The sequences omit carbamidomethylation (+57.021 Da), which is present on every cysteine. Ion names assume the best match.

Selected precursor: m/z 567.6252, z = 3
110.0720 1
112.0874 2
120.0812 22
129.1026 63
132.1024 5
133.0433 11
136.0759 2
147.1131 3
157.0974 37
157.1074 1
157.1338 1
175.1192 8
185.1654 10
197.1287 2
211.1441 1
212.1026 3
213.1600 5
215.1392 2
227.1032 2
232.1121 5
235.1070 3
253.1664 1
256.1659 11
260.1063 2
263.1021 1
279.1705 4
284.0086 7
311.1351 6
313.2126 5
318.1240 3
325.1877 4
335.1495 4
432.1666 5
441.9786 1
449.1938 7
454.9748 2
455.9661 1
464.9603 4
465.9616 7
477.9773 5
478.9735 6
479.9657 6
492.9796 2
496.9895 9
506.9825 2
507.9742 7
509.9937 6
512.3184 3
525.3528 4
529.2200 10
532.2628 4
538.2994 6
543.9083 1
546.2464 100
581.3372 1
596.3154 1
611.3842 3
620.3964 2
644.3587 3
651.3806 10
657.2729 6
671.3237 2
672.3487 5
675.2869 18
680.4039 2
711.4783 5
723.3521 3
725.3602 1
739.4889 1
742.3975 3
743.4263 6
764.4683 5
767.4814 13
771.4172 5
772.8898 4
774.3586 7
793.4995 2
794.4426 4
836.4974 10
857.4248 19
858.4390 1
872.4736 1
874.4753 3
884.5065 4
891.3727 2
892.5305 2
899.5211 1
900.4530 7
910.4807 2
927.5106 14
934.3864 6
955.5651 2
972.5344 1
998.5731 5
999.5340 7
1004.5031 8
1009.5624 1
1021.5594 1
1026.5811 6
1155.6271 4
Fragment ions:
mz,ion
546.2464,y4
129.1026,a1
157.0974,b1
675.2869,y5
927.5106,b7
767.4814,b6
256.1659,b2
133.0433,immonium C(cam)
185.1654,int. VL-28
529.2200,y4-17
175.1192,y1
774.3586,y6
449.1938,y3
934.3864,y7
657.2729,y5-18
1026.5811,b8
432.1666,y3-17
213.1600,int. VL
232.1121,int. CV-28
772.8898,y12(2+)
335.1495,y2
1155.6271,b9
525.3528,b4
723.3521,y11(2+)
318.1240,y2-17
512.3184,int. LRLE
212.1026,int. PN
227.1032,int. EP
260.1063,int. CV
112.0874,immonium R-17
910.4807,b7-17
899.5211,a7
739.4889,a6
157.1074,y1-18
Likeliest peptide: [+43.0058]-IVLRLECVEPNCR 99%
Modified residues: carbamylation on the N-terminus; Molecular formula: C70H121N23O22S2; Precursor error: +2.3 ppm; Share of listed intensity explained: 58%; Bonds covered: 10 of 12; Neutral mass: 1699.854 Da; Order not shown by the fragments: L3-R4, L5-E6

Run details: This one is from Homo sapiens. Proteolysis was carried out with trypsin. How were the ions fragmented? By HCD.